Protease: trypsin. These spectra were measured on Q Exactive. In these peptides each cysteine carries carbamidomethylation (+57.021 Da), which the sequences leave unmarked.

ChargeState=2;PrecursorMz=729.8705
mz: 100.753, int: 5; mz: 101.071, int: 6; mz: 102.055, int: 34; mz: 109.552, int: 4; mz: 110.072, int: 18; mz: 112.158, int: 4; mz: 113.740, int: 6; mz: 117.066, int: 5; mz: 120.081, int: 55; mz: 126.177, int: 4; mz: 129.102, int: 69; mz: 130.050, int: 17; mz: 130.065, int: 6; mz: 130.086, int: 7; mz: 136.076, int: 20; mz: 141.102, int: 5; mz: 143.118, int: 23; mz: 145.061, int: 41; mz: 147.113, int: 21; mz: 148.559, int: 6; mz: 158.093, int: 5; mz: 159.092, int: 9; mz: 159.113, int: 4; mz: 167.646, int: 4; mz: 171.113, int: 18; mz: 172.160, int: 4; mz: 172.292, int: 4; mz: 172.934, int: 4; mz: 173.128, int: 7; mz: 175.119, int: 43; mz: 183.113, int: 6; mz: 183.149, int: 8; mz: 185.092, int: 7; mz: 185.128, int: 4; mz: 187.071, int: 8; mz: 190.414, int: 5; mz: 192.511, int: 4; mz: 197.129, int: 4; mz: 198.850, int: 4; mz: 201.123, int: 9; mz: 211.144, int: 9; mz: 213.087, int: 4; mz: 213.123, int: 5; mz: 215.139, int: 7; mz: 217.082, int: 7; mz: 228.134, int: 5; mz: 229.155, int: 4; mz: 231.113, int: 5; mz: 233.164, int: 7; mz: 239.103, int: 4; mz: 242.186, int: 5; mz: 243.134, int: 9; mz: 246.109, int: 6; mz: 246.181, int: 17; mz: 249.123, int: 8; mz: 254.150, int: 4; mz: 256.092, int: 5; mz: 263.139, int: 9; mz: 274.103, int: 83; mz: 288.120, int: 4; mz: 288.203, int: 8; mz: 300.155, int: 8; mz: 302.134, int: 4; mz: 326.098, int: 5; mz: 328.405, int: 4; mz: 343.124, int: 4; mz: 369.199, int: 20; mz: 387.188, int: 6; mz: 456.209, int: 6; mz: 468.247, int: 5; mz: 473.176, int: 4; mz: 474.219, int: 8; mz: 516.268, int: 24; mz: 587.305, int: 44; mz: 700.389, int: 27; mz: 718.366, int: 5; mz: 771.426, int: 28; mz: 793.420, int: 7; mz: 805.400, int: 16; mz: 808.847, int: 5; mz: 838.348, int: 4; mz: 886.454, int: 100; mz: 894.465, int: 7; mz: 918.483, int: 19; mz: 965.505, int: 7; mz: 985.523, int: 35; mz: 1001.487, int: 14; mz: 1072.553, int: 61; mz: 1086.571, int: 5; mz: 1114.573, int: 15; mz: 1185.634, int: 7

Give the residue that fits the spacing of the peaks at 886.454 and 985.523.
The match is valine (V): gap 99.069, residue mass 99.068.

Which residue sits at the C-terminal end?
The residue is arginine (R).

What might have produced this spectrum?
SGQ(deam)LSVDAIAFGHR (prob. 98%)

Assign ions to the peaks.
| m/z | ion |
|---|---|
| 886.454 | y8 |
| 274.103 | b3 |
| 1072.553 | y10 |
| 120.081 | F immonium |
| 587.305 | y5 |
| 175.119 | y1 |
| 145.061 | b2 |
| 985.523 | y9 |
| 771.426 | y7 |
| 700.389 | y6 |
| 516.268 | y4 |
| 369.199 | y3 |
| 110.072 | H immonium |
| 201.123 | LS internal |
| 243.134 | Q(deam)L internal |
| 187.071 | GQ(deam) internal |
| 474.219 | b5 |
| 300.155 | GQ(deam)L internal |
| 215.139 | Q(deam)L-CO internal |
| 1185.634 | y11 |
| 173.128 | LS-CO internal |
| 246.109 | a3 |
| 387.188 | b4 |
| 456.209 | b5-H2O |
| 183.113 | LS-H2O internal |
| 117.066 | a2 |
| 158.093 | y1-NH3 |
| 256.092 | b3-H2O |
| 302.134 | SVD internal |
| 185.128 | AI internal |

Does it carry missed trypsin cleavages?
Count: 0.